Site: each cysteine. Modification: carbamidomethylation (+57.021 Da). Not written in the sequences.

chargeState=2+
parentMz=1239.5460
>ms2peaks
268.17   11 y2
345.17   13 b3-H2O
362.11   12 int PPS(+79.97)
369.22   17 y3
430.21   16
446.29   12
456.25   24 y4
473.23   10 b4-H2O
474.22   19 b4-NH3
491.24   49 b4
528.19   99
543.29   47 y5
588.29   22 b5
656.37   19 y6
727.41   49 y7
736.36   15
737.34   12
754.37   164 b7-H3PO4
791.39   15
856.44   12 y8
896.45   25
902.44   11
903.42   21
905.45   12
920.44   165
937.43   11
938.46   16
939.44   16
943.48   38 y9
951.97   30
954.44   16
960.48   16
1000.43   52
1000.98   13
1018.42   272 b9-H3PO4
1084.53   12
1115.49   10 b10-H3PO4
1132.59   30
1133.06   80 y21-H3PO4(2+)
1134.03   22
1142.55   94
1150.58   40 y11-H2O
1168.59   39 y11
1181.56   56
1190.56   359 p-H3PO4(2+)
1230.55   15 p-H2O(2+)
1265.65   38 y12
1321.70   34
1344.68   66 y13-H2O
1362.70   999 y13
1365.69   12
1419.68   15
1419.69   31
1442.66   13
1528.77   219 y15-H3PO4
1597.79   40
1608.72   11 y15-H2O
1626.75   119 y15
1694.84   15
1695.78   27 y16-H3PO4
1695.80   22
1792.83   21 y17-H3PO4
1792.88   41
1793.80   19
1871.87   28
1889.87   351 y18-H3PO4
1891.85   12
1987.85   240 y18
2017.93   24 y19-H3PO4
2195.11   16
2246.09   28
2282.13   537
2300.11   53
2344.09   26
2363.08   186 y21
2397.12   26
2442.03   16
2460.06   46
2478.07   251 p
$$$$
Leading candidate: DK(+4.03)DQPPS(+79.97)PS(+79.97)PPPQSEALSSTSR(+6.02)
Confidence: secure, 99%
Chemical formula: C90[13C]6H152[2H]4N28O44P2 | Share of listed intensity explained: 68% | Bond coverage: 15 of 21 | Protein match: Vacuolar fusion protein MON1 homolog B (MON1B, Q7L1V2) | Location: 53-74 | Measured neutral mass: 2477.077 Da

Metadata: Biological source: Homo sapiens. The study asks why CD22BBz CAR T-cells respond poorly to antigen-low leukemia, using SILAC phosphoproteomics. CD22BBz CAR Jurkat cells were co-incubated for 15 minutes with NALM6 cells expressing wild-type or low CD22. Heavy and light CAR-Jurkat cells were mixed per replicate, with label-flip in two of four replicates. Digestion protease: trypsin. Which instrument? Q Exactive HF-X. These are deconvoluted peaks, so an ion of higher charge, the precursor included, can appear at its 1+ m/z.